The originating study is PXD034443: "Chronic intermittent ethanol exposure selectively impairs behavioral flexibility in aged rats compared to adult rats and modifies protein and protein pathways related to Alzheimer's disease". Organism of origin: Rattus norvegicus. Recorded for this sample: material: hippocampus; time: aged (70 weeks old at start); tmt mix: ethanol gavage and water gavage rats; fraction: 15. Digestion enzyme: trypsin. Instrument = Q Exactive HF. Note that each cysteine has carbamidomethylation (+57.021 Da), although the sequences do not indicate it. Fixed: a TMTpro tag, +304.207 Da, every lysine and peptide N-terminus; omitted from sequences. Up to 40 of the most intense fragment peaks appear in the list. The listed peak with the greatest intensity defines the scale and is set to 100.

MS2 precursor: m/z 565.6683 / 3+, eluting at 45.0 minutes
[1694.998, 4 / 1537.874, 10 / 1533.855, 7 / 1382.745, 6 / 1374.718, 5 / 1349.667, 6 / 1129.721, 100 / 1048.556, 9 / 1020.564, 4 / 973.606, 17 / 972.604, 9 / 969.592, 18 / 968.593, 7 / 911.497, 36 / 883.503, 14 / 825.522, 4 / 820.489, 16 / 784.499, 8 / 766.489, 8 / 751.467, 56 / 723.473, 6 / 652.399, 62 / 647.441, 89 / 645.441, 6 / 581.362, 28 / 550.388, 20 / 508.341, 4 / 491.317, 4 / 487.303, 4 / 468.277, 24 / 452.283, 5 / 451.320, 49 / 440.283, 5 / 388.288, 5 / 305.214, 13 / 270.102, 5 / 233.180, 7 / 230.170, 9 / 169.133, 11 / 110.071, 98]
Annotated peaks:
110.07,imm H
647.44,y3+
652.40,b3+
751.47,b4+
451.32,y1+
911.50,b5+
581.36,b2+
468.28,b1+
550.39,y2+
883.50,a5+
305.21,whole tag
1048.56,b6+
766.49,y4-H2O+
784.50,y4+
723.47,a4+
440.28,a1+
1695.00,prec+
1020.56,a6+
Shortlist:
1. YIAVCHPVK	0.99
Molecular formula: C66[13C]14H129N15[15N]4O18S | Monoisotopic mass: 1693.9835 Da | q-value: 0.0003 | Stretches of unproven order: none